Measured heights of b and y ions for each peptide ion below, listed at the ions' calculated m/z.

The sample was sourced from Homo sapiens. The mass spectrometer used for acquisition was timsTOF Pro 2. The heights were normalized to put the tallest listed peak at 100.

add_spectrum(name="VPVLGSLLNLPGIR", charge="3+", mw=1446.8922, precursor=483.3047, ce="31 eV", mass=[296.20, 345.22, 409.28, 442.28, 466.30, 553.33, 555.36, 666.42, 669.40, 779.50, 782.49, 893.55, 982.60, 1039.63], abundance=[28, 33, 51, 100, 28, 50, 28, 18, 81, 20, 19, 22, 15, 20], annotation=["b3", "y3", "b4", "y4", "b5", "b6", "y5", "b7", "y6", "b8", "y7", "b9", "y9", "y10"])

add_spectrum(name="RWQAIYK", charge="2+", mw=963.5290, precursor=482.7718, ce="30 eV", mass=[310.18, 343.19, 423.26, 471.25, 494.30, 542.28, 622.36, 655.37, 818.43], abundance=[56, 23, 28, 51, 28, 100, 16, 73, 46], annotation=["y2", "b2", "y3", "b3", "y4", "b4", "y5", "b5", "b6"])

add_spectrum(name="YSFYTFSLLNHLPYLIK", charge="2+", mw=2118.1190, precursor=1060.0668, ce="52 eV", mass=[373.28, 398.17, 633.40, 662.28, 809.35, 883.54, 896.38, 997.58, 1009.47, 1110.67, 1122.55, 1223.75, 1457.85, 1558.90], abundance=[83, 99, 41, 83, 53, 83, 67, 55, 78, 72, 54, 47, 100, 65], annotation=["y3", "b3", "y5", "b5", "b6", "y7", "b7", "y8", "b8", "y9", "b9", "y10", "y12", "y13"])

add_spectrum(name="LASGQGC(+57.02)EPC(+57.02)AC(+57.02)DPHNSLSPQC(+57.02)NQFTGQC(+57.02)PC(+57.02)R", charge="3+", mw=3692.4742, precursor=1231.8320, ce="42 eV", mass=[432.20, 514.26, 674.29, 803.34, 870.36, 877.84, 977.90, 1025.43, 1131.46, 1144.49, 1427.56, 1446.08, 1459.09, 1551.63], abundance=[79, 41, 36, 41, 57, 6, 36, 41, 43, 48, 30, 100, 6, 49], annotation=["y3", "b6", "b7", "b8", "y14²⁺", "b16²⁺", "b18²⁺", "y8", "b11", "y19²⁺", "y11", "y24²⁺", "b26²⁺", "b28²⁺"])

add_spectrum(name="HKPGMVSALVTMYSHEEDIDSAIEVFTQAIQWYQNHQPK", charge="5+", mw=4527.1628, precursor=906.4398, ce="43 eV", mass=[325.68, 369.19, 372.22, 376.20, 404.71, 461.25, 510.79, 551.28, 561.31, 614.80, 623.33, 650.34, 671.34, 706.86, 737.38, 751.38, 770.89, 808.41, 821.41, 884.93, 894.94, 914.45, 921.50, 944.48, 949.45, 1006.96, 1009.00, 1020.57, 1063.51, 1065.54, 1100.53, 1121.02, 1144.58, 1164.54, 1200.05, 1202.09, 1228.59, 1252.65, 1256.60, 1341.67], abundance=[51, 5, 16, 58, 9, 100, 38, 55, 84, 39, 56, 29, 27, 15, 32, 67, 35, 31, 40, 39, 79, 23, 26, 69, 50, 80, 47, 17, 57, 47, 44, 21, 47, 4, 73, 34, 19, 31, 14, 42], annotation=["b6²⁺", "b7²⁺", "y3", "y6²⁺", "b8²⁺", "b9²⁺", "b10²⁺", "b5", "b11²⁺", "y9²⁺", "y5", "b6", "y10²⁺", "y11²⁺", "b7", "y6", "y12²⁺", "b8", "y13²⁺", "b16²⁺", "y14²⁺", "y7", "b9", "y15²⁺", "b17²⁺", "b18²⁺", "y16²⁺", "b10", "b19²⁺", "y17²⁺", "y8", "b20²⁺", "y19²⁺", "b21²⁺", "b22²⁺", "y20²⁺", "y9", "b12", "b23²⁺", "y10"])

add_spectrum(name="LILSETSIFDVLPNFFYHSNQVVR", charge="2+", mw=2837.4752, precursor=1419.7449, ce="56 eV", mass=[427.29, 556.33, 702.39, 839.45, 857.50, 1004.57, 1119.59, 1218.66, 1507.74], abundance=[80, 100, 78, 41, 76, 89, 59, 99, 43], annotation=["b4", "b5", "y6", "y7", "b8", "b9", "b10", "b11", "y12"])

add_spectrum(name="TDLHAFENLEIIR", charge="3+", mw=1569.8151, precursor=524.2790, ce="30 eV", mass=[217.08, 288.20, 343.17, 401.29, 407.69, 467.22, 530.33, 538.26, 621.34, 643.41, 677.88, 685.33, 757.46, 814.37, 886.50, 928.42, 1033.57, 1041.50], abundance=[27, 36, 48, 100, 22, 28, 34, 50, 16, 28, 33, 55, 27, 34, 22, 39, 14, 30], annotation=["b2", "y2", "b6²⁺", "y3", "b7²⁺", "b4", "y4", "b5", "y10²⁺", "y5", "y11²⁺", "b6", "y6", "b7", "y7", "b8", "y8", "b9"])

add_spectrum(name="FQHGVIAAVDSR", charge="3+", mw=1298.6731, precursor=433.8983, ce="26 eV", mass=[262.15, 276.13, 377.18, 413.19, 470.21, 476.25, 547.28, 569.28, 618.32, 682.37, 731.40, 753.40, 824.44, 887.49], abundance=[56, 31, 68, 18, 47, 63, 100, 59, 71, 25, 18, 41, 23, 13], annotation=["y2", "b2", "y3", "b3", "b4", "y4", "y5", "b5", "y6", "b6", "y7", "b7", "b8", "y9"])

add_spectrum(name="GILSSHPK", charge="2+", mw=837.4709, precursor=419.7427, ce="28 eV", mass=[244.17, 381.22, 468.26, 555.29, 668.37, 781.46], abundance=[75, 40, 67, 100, 50, 43], annotation=["y2", "y3", "y4", "y5", "y6", "y7"])

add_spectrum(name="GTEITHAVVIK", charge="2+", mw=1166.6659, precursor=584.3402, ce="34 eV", mass=[288.12, 359.27, 401.20, 458.33, 502.25, 529.37, 639.31, 666.43, 710.35, 767.48, 809.42, 880.56, 908.48, 1009.60, 1021.57], abundance=[53, 26, 32, 57, 58, 32, 26, 100, 38, 45, 17, 48, 47, 62, 45], annotation=["b3", "y3", "b4", "y4", "b5", "y5", "b6", "y6", "b7", "y7", "b8", "y8", "b9", "y9", "b10"])

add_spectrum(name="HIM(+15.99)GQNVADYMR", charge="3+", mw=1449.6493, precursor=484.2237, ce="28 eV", mass=[398.19, 469.22, 583.27, 584.25, 655.29, 697.31, 754.36, 796.38], abundance=[100, 85, 49, 94, 12, 99, 91, 45], annotation=["b3", "y3", "b5", "y4", "y5", "b6", "y6", "b7"])